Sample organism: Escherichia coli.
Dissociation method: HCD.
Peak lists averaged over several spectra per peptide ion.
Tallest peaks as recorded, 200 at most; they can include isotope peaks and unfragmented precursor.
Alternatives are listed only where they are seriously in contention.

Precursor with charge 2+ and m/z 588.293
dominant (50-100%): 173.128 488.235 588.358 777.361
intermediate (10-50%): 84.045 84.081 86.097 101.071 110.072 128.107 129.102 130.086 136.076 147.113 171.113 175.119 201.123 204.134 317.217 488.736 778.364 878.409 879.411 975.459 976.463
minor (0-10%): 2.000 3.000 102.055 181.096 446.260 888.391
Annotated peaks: 84.045 immonium E-H2O; 84.081 immonium K-NH3; 86.097 immonium L/I; 102.055 immonium E; 129.102 y1-H2O; 130.086 y1-NH3; 147.113 y1; 171.113 internal LG; 173.128 a2; 201.123 b2; 204.134 y2; 317.217 y3; 446.260 y4; 488.235 y9++; 488.736 y9++ iso1; 777.361 y7; 778.364 y7 iso1; 878.409 y8; 879.411 y8 iso1; 975.459 y9; 976.463 y9 iso1
What it could be: {"VTPTSEDELGK": "secure"}
PTMs: none
Elemental formula: C49H82N12O21
Theoretical neutral mass: 1174.5717 Da
Protein: Signal transduction histidine-protein kinase BaeS (baeS, P30847)
Order not fixed by the main ion series: V1-T2, S5-D7